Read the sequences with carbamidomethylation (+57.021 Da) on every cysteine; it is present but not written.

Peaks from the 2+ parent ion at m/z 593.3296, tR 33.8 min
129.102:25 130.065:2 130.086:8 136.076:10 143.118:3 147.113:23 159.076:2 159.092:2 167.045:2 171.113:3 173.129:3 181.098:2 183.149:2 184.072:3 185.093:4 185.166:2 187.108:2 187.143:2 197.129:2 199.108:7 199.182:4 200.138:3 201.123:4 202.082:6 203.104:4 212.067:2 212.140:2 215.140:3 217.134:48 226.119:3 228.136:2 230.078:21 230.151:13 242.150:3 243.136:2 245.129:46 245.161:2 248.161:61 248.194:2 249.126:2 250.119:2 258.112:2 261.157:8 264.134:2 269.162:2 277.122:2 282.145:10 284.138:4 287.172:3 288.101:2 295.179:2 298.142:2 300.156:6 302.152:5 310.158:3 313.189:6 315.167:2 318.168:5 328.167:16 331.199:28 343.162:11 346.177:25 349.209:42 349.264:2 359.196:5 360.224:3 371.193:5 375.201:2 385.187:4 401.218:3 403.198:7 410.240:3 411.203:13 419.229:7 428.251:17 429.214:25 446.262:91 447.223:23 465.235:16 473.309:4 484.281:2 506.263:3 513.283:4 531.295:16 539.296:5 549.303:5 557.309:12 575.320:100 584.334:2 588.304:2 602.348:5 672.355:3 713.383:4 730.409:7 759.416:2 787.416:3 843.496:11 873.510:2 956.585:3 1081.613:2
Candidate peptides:
* NDILQELVNK (probable)
Formula: C51H88N14O18
Theoretical neutral mass: 1184.6401 Da
Error: +3.8 ppm
Matched intensity: 15%
Neutral mass: 1184.645 Da
Order taken from the database: N1-D2
Peaks accounted for:
147.11 → y1
261.16 → y2
360.22 → y3
473.31 → y4
602.35 → y5
730.41 → y6
843.50 → y7
956.59 → y8
230.08 → b2
343.16 → b3
129.10 → y1-H2O
130.09 → y1-NH3
713.38 → y6-NH3
212.07 → b2-H2O
202.08 → a2
315.17 → a3

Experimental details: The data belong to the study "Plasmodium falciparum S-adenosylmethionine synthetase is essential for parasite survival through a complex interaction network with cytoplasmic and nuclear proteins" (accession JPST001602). Digested with trypsin. Fragmentation type: HCD.